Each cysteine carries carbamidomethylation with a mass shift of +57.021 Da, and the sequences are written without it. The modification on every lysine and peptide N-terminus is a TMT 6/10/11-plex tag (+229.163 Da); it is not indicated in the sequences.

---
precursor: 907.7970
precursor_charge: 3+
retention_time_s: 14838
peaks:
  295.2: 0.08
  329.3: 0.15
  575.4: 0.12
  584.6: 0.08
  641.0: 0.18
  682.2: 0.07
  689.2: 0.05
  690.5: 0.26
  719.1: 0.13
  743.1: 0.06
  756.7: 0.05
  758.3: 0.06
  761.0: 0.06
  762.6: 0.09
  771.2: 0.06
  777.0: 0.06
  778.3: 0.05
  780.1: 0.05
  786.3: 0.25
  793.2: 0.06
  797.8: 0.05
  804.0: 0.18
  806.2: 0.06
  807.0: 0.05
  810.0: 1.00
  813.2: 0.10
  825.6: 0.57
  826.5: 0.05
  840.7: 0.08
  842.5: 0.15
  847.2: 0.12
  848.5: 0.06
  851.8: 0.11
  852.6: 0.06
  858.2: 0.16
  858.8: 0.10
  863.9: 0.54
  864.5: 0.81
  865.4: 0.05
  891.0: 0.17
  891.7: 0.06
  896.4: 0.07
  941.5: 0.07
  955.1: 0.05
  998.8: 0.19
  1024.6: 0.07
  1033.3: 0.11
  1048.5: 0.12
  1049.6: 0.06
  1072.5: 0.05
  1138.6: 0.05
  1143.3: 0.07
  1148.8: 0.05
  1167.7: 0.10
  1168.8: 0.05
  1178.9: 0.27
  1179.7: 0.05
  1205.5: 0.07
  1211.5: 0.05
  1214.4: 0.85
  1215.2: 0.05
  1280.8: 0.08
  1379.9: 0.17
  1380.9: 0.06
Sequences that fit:
1. VPPETIDSVIVGNVMQSSSDAAYL, 90%
Error: -3.3 ppm
Bond coverage: 12 of 23
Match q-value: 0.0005
From protein: 3-ketoacyl-CoA thiolase, mitochondrial (Acaa2, P13437)
Measured neutral mass: 2720.369 Da
Fragment matches:
m/z 295.2: y2 +YL
m/z 813.2: y8
m/z 941.5: y9 +Q
m/z 1072.5: y10 +M
m/z 329.3: b1 +V
m/z 1167.7: b9
m/z 584.6: b9²⁺
m/z 1280.8: b10 +I
m/z 641.0: b10²⁺
m/z 1379.9: b11 +V
m/z 690.5: b11²⁺
m/z 719.1: b12²⁺ +G
m/z 825.6: b14²⁺ +NV
m/z 891.0: b15²⁺ +M
m/z 955.1: b16²⁺ +Q
m/z 998.8: b17²⁺ +S
m/z 1143.3: b20²⁺ +SSD
m/z 1178.9: b21²⁺ +A
m/z 1214.4: b22²⁺ +A
m/z 848.5: b6-H2O
m/z 1033.3: b18-H2O²⁺
m/z 1168.8: b9 M+1
m/z 1380.9: b11 M+1

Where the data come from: Biological source: Rattus norvegicus. Sample conditions: strain: Han Wistar (RjHan:WI); time: 12 weeks on diet; diet: CDAA and CSAA animals mixed in one TMT plex. Proteins were subjected to digestion with trypsin. MS/MS on Orbitrap Fusion Lumos, fragmentation by CID. Fragment masses are of low resolution, good to about 0.5 m/z.